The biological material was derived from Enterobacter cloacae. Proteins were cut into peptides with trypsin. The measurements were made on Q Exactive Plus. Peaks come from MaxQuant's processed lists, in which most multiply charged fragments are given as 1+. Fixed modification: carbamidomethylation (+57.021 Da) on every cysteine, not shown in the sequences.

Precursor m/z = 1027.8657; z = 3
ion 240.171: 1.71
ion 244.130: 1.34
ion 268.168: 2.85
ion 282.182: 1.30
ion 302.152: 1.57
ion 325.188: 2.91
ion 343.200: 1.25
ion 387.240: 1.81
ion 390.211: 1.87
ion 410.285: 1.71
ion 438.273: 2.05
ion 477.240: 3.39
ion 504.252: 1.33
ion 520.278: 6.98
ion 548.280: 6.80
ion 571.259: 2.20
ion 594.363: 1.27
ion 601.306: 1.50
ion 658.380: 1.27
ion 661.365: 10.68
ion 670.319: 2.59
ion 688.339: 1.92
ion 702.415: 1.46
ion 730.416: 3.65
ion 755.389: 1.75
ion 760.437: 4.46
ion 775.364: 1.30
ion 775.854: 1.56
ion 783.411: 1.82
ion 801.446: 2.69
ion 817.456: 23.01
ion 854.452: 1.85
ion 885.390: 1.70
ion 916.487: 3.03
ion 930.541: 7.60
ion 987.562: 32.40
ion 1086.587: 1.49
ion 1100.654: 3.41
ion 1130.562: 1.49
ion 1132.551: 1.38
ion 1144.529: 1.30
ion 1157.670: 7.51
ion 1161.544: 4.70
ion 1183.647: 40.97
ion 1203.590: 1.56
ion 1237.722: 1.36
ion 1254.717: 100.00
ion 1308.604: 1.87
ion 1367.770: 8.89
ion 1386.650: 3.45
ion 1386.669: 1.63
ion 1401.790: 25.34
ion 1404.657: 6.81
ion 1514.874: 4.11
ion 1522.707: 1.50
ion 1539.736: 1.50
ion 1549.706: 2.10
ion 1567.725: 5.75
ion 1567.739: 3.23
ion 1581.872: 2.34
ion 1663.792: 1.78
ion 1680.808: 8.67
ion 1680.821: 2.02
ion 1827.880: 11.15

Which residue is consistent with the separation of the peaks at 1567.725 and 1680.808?
Subtraction gives 113.083, which matches the residue mass of leucine or isoleucine (L/I) (113.084).

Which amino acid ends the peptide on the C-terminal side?
Arginine (R)

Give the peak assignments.
244.130 → b_2
268.168 → internal PGI
282.182 → internal PIA
302.152 → internal FPG
325.188 → internal PGIG
390.211 → y_4
438.273 → internal PGIGL
477.240 → y_5
520.278 → b_4
548.280 → y_6
661.365 → y_7
730.416 → b_6
760.437 → y_8
775.364 → b_13-H2O++
775.854 → b_13-NH3++
801.446 → b_7
817.456 → y_9
930.541 → y_10
987.562 → y_11
1100.654 → y_12
1157.670 → y_13
1203.590 → b_10
1254.717 → y_14
1386.650 → b_12-H2O
1401.790 → y_15
1404.657 → b_12
1514.874 → y_16
1539.736 → a_13
1549.706 → b_13-H2O
1567.725 → b_13
1663.792 → b_14-NH3
1680.808 → b_14
1827.880 → b_15

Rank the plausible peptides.
DKLYPIAQCNNSYIFPGIGLGVIASGASR 99%

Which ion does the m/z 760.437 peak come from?
m/z 760.437 represents y_8, namely the last 8 residues (VIASGASR), charge 1+.